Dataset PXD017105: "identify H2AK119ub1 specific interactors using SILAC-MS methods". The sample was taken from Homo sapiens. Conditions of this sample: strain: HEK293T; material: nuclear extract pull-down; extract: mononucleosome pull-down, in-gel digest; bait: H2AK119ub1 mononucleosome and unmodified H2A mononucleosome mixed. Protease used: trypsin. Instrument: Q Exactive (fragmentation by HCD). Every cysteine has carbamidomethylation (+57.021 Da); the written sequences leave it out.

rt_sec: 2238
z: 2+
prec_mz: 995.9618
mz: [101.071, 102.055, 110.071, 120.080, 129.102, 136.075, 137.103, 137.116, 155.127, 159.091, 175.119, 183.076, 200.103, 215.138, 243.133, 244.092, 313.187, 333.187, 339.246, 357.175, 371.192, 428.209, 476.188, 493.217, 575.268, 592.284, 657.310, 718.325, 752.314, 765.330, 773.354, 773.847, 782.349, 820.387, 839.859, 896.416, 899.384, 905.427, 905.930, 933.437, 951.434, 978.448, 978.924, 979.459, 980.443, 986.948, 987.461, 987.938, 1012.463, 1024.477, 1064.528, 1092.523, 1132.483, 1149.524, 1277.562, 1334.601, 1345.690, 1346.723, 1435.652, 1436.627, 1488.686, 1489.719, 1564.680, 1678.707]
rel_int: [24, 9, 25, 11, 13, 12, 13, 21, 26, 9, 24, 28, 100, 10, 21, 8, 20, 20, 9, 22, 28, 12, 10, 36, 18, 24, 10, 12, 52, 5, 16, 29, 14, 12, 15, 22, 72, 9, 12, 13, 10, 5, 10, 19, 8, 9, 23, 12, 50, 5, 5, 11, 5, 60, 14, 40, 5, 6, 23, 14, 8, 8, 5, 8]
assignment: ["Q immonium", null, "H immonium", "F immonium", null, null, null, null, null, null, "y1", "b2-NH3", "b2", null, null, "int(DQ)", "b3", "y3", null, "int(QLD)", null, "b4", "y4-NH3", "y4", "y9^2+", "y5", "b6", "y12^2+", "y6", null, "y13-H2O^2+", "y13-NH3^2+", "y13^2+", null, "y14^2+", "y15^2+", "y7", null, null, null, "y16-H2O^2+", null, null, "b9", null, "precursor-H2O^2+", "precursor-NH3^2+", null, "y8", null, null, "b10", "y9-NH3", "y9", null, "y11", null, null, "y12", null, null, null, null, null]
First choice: AQLDQTGQHLFCVCGTR
Conf.: almost certain, 99%
Formula: C82H131N27O27S2 | Precursor error: -2.9 ppm | Matched intensity: 72% | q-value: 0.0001 | Residues whose order the peaks leave open: A1-Q2, G7-Q8, G15-T16